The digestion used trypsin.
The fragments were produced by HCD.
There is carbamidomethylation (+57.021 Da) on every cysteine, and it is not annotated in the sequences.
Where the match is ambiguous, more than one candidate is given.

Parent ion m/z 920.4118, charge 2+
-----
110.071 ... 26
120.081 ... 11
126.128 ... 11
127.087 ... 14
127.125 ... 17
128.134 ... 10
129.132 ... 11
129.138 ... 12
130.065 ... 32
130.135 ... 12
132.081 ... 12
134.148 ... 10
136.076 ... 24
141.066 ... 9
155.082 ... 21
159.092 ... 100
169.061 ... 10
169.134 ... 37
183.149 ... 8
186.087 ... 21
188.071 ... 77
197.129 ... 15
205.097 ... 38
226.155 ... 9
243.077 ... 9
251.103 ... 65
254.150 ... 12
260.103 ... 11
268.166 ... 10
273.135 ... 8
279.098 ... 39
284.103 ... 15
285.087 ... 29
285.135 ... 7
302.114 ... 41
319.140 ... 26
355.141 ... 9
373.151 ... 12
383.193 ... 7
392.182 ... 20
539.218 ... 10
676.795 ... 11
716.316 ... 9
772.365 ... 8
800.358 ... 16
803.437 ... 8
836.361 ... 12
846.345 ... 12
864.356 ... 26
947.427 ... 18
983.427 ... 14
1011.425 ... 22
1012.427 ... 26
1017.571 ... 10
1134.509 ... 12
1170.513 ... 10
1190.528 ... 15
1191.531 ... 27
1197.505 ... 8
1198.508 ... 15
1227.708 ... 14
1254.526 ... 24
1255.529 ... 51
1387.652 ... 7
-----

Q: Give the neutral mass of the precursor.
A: 1838.809 Da. Working: subtract the proton mass 1.00728 from the m/z, then multiply by 2.

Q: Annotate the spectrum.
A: 205.097 is y1, 319.140 is y2, 279.098 is b2, 392.182 is b3, 539.218 is b4, 864.356 is b7, 1011.425 is b8, 1197.505 is b9, 1254.526 is b10, 302.114 is y2-NH3, 373.151 is y3-NH3, 716.316 is y12-NH3²⁺, 772.365 is y13-H2O²⁺, 800.358 is b7-CH4SO, 846.345 is b7-H2O, 947.427 is b8-CH4SO, 1190.528 is b10-CH4SO, 251.103 is a2, 836.361 is a7, 983.427 is a8, 127.087 is int GP-CO, 155.082 is int GP, 169.134 is int PV-CO, 186.087 is int AN, 197.129 is int PV, 254.150 is int GPV, 268.166 is int PVA, 285.135 is int HF, 110.071 is imm(H), 120.081 is imm(F), 136.076 is imm(Y), 159.092 is imm(W), 1012.427 is b8 M+1

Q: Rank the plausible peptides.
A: DYLM(ox)STHFWGPVANW (99%)

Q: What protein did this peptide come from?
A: Mitochondrial pyruvate carrier 1 (Mpc1, P63030, Mus musculus), residues 20 to 34.

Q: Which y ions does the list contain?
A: y1 and y2.

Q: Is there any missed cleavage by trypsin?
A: No, none.